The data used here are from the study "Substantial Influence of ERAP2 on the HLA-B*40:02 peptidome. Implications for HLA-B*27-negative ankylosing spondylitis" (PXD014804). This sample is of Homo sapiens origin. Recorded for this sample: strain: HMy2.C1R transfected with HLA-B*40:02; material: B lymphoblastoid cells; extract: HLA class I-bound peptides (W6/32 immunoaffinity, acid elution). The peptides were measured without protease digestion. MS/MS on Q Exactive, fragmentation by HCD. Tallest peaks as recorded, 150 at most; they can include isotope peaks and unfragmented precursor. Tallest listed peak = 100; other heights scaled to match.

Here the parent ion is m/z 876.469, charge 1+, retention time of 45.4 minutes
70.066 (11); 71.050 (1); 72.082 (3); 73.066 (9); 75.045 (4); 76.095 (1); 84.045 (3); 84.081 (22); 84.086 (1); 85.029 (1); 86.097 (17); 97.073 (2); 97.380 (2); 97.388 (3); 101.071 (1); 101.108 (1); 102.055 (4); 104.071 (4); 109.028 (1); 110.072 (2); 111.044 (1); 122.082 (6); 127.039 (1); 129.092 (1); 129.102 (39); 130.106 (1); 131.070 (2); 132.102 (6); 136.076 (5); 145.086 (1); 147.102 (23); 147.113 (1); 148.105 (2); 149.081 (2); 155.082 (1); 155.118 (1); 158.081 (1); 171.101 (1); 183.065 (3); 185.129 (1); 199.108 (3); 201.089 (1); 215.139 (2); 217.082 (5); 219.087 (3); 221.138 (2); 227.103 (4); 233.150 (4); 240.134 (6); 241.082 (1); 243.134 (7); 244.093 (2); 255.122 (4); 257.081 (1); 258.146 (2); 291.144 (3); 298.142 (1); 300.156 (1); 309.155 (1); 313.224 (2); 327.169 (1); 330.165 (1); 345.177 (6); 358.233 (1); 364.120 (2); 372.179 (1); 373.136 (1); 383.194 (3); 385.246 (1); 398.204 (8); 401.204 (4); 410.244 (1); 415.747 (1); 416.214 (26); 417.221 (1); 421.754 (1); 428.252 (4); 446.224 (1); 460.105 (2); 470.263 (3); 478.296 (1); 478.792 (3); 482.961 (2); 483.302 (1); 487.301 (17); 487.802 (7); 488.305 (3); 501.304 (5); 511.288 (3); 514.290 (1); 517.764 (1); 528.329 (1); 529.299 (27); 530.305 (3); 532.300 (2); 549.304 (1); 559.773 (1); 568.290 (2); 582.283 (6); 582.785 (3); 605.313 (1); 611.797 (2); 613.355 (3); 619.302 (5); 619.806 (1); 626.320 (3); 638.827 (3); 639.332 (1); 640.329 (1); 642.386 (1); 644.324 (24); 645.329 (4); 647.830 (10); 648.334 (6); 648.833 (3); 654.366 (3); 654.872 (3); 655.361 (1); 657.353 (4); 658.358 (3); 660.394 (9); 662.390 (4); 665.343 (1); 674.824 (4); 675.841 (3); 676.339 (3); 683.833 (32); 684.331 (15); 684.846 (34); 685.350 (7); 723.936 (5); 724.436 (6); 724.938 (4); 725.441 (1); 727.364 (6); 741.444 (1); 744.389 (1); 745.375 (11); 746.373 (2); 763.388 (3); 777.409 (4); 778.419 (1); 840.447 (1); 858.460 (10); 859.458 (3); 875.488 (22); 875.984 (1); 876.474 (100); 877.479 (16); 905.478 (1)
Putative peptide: SEKALDTL
Confidence: 0.99
Theoretical neutral mass: 875.4600 Da; Bonds covered: 6 of 7; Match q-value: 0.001; From protein: Cell division cycle protein 27 homolog (CDC27, P30260); Protein positions: 685-692; Observed mass: 875.462 Da
Ions assigned: 84.045: Imm-E-H2O, 84.081: Imm-K-NH3, 86.097: Imm-L/I, 101.108: Imm-K, 102.055: Imm-E, 132.102: y1, 215.139: y2-H2O, 217.082: b2, 233.150: y2, 300.156: int ALD, 313.224: int KAL, 330.165: y3-H2O, 345.177: b3, 398.204: b4-H2O, 401.204: int ALDT, 416.214: b4, 417.221: b4 iso1, 428.252: int KALD, 501.304: a5, 511.288: b5-H2O, 514.290: y5-H2O, 529.299: b5, 530.305: b5 iso1, 532.300: y5, 626.320: b6-H2O, 642.386: y6-H2O, 644.324: b6, 645.329: b6 iso1, 660.394: y6, 727.364: b7-H2O, 745.375: b7, 746.373: b7 iso1, 858.460: p-H2O, 859.458: p-H2O iso1, 876.474: p, 877.479: p iso1